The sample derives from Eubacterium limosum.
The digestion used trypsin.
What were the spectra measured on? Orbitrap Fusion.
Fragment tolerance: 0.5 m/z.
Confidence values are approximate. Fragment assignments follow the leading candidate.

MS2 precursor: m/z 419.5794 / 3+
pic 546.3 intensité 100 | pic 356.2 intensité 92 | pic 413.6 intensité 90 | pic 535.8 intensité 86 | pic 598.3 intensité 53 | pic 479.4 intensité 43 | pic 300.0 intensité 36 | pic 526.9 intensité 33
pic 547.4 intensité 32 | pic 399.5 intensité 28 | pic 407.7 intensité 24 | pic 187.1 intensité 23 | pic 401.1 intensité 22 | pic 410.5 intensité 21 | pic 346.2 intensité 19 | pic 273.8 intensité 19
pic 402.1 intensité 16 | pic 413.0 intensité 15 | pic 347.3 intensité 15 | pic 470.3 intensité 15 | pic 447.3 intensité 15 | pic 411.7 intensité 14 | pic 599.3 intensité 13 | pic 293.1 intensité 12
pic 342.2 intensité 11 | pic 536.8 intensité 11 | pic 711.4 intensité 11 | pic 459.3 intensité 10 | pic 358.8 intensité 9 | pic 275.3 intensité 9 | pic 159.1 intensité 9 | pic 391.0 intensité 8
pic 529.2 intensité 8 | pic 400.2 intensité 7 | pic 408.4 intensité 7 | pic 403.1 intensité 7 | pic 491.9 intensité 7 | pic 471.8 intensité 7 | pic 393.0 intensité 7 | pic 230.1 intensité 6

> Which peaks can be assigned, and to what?
a2: 159.1
b2: 187.1
y4^2+: 230.1
y5^2+: 273.8
y2: 275.3
b6^2+ or b3: 300.0
y3: 346.2
b7^2+: 356.2
b8^2+: 399.5
precursor-18^3+: 413.6
b9-18^2+: 447.3
y4: 459.3
y9^2+: 479.4
b10^2+: 491.9
y5-17: 529.2
y10^2+: 535.8
y5: 546.3
y5 iso1: 547.4
b6: 598.3
b6 iso1: 599.3
b7: 711.4

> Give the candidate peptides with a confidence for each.
DALINALSIAQK [very high]

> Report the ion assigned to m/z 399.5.
m/z 399.5 represents b8^2+, namely the first 8 residues (DALINALS), charge 2+.

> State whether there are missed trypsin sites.
None were missed.